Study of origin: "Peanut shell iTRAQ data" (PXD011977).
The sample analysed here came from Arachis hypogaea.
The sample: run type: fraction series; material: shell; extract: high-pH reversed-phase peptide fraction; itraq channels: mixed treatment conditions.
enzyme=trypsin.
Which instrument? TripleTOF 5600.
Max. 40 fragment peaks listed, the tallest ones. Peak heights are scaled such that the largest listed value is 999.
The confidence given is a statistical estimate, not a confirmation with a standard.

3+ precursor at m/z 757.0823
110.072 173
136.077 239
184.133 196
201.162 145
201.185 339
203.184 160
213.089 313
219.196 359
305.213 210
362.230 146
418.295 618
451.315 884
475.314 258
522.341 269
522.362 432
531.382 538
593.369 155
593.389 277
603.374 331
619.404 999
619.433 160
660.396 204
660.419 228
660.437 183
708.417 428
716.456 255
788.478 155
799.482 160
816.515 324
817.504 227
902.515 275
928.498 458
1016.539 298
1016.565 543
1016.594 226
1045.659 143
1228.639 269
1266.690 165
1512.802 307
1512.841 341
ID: [iTRAQ8plex]-LLEQNNPDLGYDAAK[iTRAQ8plex]
Estimated probability: 0.99
Lower-ranked matches: n/a
PTMs: an iTRAQ 8-plex tag on the N-terminus and an iTRAQ 8-plex tag on K15 | Calculated mass: 2268.2211 Da | Error: +1.7 ppm | Cleavages seen: 11 of 14
Fragment matches: y1 = 451.315; b1 = 418.295; b6 = 1016.565; b2 = 531.382; y6 = 928.498; y4 = 708.417; y3 = 593.389; b5 = 902.515; b8 = 1228.639; immonium Y = 136.077; b3 = 660.419; whole tag = 305.213; b4 = 788.478